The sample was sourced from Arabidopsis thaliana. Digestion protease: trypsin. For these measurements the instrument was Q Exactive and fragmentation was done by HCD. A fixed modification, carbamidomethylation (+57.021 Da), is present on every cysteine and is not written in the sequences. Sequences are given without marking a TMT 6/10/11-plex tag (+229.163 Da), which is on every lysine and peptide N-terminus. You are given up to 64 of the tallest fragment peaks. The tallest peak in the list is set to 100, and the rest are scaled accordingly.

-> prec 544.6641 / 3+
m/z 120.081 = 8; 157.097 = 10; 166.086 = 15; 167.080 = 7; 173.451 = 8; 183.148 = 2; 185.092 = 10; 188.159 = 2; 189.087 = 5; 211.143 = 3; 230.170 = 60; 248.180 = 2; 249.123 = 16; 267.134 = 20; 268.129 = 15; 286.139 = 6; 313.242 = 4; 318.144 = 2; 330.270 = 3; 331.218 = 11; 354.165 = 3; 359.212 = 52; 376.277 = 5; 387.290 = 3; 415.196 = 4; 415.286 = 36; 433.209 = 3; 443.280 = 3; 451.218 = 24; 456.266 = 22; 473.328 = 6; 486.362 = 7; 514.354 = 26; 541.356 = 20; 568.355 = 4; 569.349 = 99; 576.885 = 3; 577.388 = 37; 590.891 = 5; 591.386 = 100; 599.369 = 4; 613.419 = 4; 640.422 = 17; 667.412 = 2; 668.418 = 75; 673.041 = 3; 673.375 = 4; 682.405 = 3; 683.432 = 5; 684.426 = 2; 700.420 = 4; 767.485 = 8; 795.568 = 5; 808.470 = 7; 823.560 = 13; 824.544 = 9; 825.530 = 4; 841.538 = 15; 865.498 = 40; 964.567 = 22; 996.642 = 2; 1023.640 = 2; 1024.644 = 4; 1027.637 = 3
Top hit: EPLVVGKPSTF 0.98
Modified residues: only the fixed ones; Elemental formula: C71[13C]8H128N14[15N]2O20; Calculated mass: 1630.9700 Da; Error: +0.3 ppm; Matched intensity: 83%; Backbone bonds with an ion: 10 of 10; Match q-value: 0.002; Observed mass: 1630.970 Da; Specificity: one end was not made by the enzyme; Residues the ladder does not order: none
Peak labels:
m/z 120.081 = 8 <imm(F)>; 157.097 = 10 <VG internal>; 166.086 = 15 <y_1>; 167.080 = 7 <PS-H2O internal>; 173.451 = 8 <?>; 183.148 = 2 <PL-CO internal>; 185.092 = 10 <PS internal>; 188.159 = 2 <?>; 189.087 = 5 <ST internal>; 211.143 = 3 <PL internal>; 230.170 = 60 <cleaved tag>; 248.180 = 2 <?>; 249.123 = 16 <y_2-H2O>; 267.134 = 20 <y_2>; 268.129 = 15 <PST-H2O internal>; 286.139 = 6 <PST internal>; 313.242 = 4 <?>; 318.144 = 2 <?>; 330.270 = 3 <?>; 331.218 = 11 <a_1>; 354.165 = 3 <y_3>; 359.212 = 52 <b_1>; 376.277 = 5 <?>; 387.290 = 3 <GK-CO internal>; 415.196 = 4 <?>; 415.286 = 36 <GK internal>; 433.209 = 3 <y_4-H2O>; 443.280 = 3 <?>; 451.218 = 24 <y_4>; 456.266 = 22 <b_2>; 473.328 = 6 <?>; 486.362 = 7 <?>; 514.354 = 26 <VGK internal>; 541.356 = 20 <a_3>; 568.355 = 4 <?>; 569.349 = 99 <b_3>; 576.885 = 3 <?>; 577.388 = 37 <?>; 590.891 = 5 <?>; 591.386 = 100 <b_7²⁺>; 599.369 = 4 <GKPS internal>; 613.419 = 4 <VVGK internal>; 640.422 = 17 <a_4>; 667.412 = 2 <?>; 668.418 = 75 <b_4>; 673.041 = 3 <?>; 673.375 = 4 <?>; 682.405 = 3 <?>; 683.432 = 5 <b_9²⁺>; 684.426 = 2 <?>; 700.420 = 4 <?>; 767.485 = 8 <b_5>; 795.568 = 5 <?>; 808.470 = 7 <y_5>; 823.560 = 13 <PLVVGK internal>; 824.544 = 9 <?>; 825.530 = 4 <?>; 841.538 = 15 <?>; 865.498 = 40 <y_6>; 964.567 = 22 <y_7>; 996.642 = 2 <?>; 1023.640 = 2 <?>; 1024.644 = 4 <?>; 1027.637 = 3 <?>